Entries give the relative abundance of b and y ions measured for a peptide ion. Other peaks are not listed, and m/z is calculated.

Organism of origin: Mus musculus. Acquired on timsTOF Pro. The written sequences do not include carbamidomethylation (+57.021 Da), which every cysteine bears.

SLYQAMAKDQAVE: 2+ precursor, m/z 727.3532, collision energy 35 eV
364.187 / 854 "b3"
446.225 / 266 "y4"
492.245 / 521 "b4"
561.251 / 302 "y5"
563.282 / 1000 "b5"
689.346 / 635 "y6"
694.323 / 391 "b6"
760.384 / 667 "y7"
765.360 / 115 "b7"
891.424 / 573 "y8"
893.455 / 224 "b8"
962.461 / 448 "y9"
1008.482 / 161 "b9"
1090.520 / 302 "y10"

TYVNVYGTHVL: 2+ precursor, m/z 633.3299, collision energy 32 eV
364.187 / 192 "b3"
368.229 / 447 "y3"
469.277 / 473 "y4"
478.230 / 451 "b4"
526.298 / 326 "y5"
577.298 / 339 "b5"
689.362 / 1000 "y6"
740.361 / 299 "b6"
788.430 / 536 "y7"
797.383 / 116 "b7"
902.473 / 612 "y8"
1001.541 / 478 "y9"

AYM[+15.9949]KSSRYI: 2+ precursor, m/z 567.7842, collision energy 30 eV
295.165 / 198 "y2"
382.143 / 859 "b3"
451.266 / 248 "y3"
538.298 / 595 "y4"
597.270 / 554 "b5"
625.330 / 1000 "y5"
684.302 / 471 "b6"
753.425 / 958 "y6"
840.403 / 388 "b7"
900.461 / 388 "y7"

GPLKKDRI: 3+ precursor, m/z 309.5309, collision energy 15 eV
330.214 / 938 "y5^2"
386.756 / 886 "y6^2"
403.230 / 409 "y3"
435.282 / 818 "y7^2"
531.325 / 1000 "y4"
639.382 / 284 "b6"
659.420 / 290 "y5"
772.504 / 233 "y6"

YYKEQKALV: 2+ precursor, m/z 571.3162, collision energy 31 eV
327.134 / 812 "b2"
455.229 / 318 "b3"
558.361 / 765 "y5"
584.271 / 612 "b4"
687.404 / 612 "y6"
712.330 / 106 "b5"
815.499 / 1000 "y7"
911.462 / 718 "b7"
978.562 / 294 "y8"
1024.546 / 235 "b8"

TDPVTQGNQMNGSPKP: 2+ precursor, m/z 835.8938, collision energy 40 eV
314.135 / 1000 "b3"
341.218 / 526 "y3"
413.203 / 862 "b4"
428.250 / 785 "y4"
485.272 / 569 "y5"
514.251 / 474 "b5"
599.315 / 466 "y6"
642.309 / 396 "b6"
699.331 / 112 "b7"
730.355 / 431 "y7"
813.374 / 586 "b8"
858.414 / 172 "y8"
972.457 / 362 "y9"
1029.478 / 302 "y10"
1072.473 / 267 "b10"

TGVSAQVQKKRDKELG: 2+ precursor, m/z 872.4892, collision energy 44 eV
345.177 / 218 "b4"
416.214 / 1000 "b5"
446.261 / 555 "y4"
544.273 / 644 "b6"
845.484 / 89 "y7"
973.579 / 980 "y8"
1101.637 / 109 "y9"

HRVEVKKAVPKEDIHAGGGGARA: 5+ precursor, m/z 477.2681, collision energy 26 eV
374.215 / 526 "y4"
375.224 / 705 "b6^2"
377.191 / 558 "y9^2"
393.236 / 276 "b3"
431.236 / 186 "y5"
433.733 / 378 "y10^2"
439.272 / 301 "b7^2"
474.791 / 1000 "b8^2"
488.258 / 814 "y6"
491.247 / 359 "y11^2"
522.278 / 154 "b4"
524.325 / 500 "b9^2"
545.279 / 731 "y7"
555.768 / 429 "y12^2"
572.851 / 340 "b10^2"
616.316 / 718 "y8"
619.815 / 429 "y13^2"
621.347 / 263 "b5"
636.899 / 179 "b11^2"
668.342 / 519 "y14^2"
701.420 / 718 "b12^2"
749.442 / 442 "b6"
753.375 / 910 "y9"
753.395 / 244 "y16^2"
758.933 / 782 "b13^2"
815.475 / 404 "b14^2"
866.459 / 301 "y10"
948.574 / 186 "b8"
981.486 / 179 "y11"
1047.642 / 58 "b9"

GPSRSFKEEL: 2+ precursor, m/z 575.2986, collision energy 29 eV
398.215 / 833 "b4"
518.282 / 651 "y4"
632.315 / 879 "b6"
665.350 / 636 "y5"
760.410 / 894 "b7"
889.453 / 136 "b8"
908.484 / 924 "y7"
995.516 / 1000 "y8"
1018.495 / 136 "b9"

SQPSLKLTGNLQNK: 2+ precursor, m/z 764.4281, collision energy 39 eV
389.214 / 382 "y3"
400.183 / 956 "b4"
502.298 / 750 "y4"
673.363 / 353 "y6"
754.446 / 515 "b7"
774.410 / 706 "y7"
855.493 / 632 "b8"
887.495 / 1000 "y8"

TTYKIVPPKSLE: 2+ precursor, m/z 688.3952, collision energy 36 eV
494.261 / 185 "b4"
573.324 / 238 "y5"
607.345 / 271 "b5"
670.377 / 1000 "y6"
706.413 / 626 "b6"
769.445 / 199 "y7"
803.466 / 146 "b7"
882.529 / 160 "y8"
900.519 / 117 "b8"
1010.624 / 100 "y9"
1028.614 / 107 "b9"